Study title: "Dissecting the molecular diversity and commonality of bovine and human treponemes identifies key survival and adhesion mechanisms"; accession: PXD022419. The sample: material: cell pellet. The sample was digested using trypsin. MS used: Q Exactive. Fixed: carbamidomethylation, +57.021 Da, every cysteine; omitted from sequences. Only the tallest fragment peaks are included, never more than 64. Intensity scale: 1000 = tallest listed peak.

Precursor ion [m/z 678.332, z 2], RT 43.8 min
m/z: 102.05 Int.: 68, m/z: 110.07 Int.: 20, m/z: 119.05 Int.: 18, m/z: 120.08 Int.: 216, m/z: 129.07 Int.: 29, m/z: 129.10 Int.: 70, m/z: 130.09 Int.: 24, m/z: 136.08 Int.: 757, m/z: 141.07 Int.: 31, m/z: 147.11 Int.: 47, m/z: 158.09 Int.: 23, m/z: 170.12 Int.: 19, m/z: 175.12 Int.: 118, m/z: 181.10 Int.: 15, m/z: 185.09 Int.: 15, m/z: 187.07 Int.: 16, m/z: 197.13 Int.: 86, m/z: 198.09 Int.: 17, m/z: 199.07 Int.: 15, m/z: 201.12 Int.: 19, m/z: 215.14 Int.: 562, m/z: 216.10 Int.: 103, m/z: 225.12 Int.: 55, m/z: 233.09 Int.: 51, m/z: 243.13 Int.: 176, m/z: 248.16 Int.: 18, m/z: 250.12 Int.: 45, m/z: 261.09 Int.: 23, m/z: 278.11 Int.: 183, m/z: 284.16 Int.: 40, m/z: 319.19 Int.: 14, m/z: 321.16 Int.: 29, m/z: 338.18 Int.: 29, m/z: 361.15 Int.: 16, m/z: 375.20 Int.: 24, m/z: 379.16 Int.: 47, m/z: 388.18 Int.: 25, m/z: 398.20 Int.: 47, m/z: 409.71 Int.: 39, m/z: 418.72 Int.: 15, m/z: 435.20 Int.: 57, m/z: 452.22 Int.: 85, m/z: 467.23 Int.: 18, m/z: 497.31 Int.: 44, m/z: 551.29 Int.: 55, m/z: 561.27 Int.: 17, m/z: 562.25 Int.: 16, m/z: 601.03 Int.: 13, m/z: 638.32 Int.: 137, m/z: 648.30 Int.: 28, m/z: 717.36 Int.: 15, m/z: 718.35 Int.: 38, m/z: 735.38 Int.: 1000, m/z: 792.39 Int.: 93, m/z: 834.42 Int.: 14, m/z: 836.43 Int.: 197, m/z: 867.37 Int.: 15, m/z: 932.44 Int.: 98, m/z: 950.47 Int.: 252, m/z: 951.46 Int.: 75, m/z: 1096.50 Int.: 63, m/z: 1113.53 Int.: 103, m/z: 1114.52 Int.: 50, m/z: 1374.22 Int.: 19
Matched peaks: 102.05 [a1] | 136.08 [Imm-Y] | 158.09 [y1-NH3] | 175.12 [y1] | 185.09 [internal PS] | 198.09 [internal NT-H2O] | 215.14 [a2] | 216.10 [internal NT] | 225.12 [b2-H2O] | 243.13 [b2] | 250.12 [internal YN-CO] | 278.11 [internal YN] | 284.16 [internal PSV] | 321.16 [y2-NH3] | 338.18 [y2] | 361.15 [internal YNT-H2O] | 379.16 [internal YNT] | 388.18 [b3-H2O] | 398.20 [internal PSVN] | 409.71 [y7-H2O^2] | 418.72 [y7^2] | 435.20 [y3-NH3] | 452.22 [y3] | 467.23 [y8-NH3^2] | 551.29 [y4] | 561.27 [internal PSVNY] | 638.32 [y5] | 717.36 [y6-H2O] | 735.38 [y6] | 836.43 [y7] | 950.47 [y8] | 1096.50 [y9-NH3] | 1113.53 [y9]
Proposed sequence: ELYNTPSVNYR
Est. probability: 99%
Chemical formula: C60H90N16O20 | Theoretical neutral mass: 1354.6517 Da | Explained intensity: 78% | Protein: Tetratricopeptide repeat protein (HMPREF9195_01584, A0AA87NQ19) | Protein positions: 1012-1022 | Precursor neutral mass: 1354.649 Da